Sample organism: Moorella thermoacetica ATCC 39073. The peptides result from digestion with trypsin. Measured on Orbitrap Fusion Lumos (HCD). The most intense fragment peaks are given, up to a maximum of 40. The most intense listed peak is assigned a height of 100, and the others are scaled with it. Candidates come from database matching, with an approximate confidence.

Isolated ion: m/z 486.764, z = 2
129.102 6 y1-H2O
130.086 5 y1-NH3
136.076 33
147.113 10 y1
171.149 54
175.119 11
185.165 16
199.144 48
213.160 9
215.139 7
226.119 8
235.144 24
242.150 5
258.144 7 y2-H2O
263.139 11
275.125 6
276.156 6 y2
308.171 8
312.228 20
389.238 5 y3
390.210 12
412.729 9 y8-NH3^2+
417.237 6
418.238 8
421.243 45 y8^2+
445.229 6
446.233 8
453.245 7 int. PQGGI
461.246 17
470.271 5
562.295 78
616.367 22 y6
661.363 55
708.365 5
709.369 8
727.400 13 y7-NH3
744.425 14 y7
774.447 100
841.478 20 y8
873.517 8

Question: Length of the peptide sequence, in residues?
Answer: It contains 9 residues.

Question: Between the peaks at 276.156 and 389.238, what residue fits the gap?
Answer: They sit 113.082 apart, and that matches leucine or isoleucine (L/I) (residue mass 113.084).

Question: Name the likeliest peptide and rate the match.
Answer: MPQGGIIEK
Est. probability: 0.99
Probably mixed in: VVLVTAGGTR, charge 2, m/z 486.80; its peaks: 175.119 is y1; 199.144 is b2; 312.228 is b3; 390.210 is y4; 461.246 is y5; 562.295 is y6; 661.363 is y7; 774.447 is y8; 873.517 is y9